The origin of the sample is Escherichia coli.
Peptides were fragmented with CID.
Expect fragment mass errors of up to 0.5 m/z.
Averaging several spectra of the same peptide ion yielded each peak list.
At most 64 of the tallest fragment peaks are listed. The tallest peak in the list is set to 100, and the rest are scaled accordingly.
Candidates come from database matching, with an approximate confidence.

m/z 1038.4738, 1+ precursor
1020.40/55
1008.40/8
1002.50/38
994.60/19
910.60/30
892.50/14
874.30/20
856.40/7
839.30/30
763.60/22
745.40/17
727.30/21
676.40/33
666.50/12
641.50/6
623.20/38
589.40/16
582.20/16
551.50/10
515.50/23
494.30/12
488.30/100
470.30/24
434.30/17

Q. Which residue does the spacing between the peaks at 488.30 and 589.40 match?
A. The interval measures 101.10 and matches threonine (T), residue mass 101.05.

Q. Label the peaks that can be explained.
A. 488.30: y4, 589.40: y5 +T, 676.40: y6 +S, 839.30: y7 +Y, 910.60: y8 +A, 551.50: b6, 763.60: b8 +PD, 470.30: y4-H2O, 745.40: b8-H2O, 874.30: b9-H2O, 892.50: b9 or y8-H2O, 1020.40: p-H2O

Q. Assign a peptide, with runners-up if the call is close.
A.
  GAAYSTPDEK (near certain, 99%)

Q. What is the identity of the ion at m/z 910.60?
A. The peak at m/z 910.60 is y8: the last 8 residues (AYSTPDEK), charge 1+.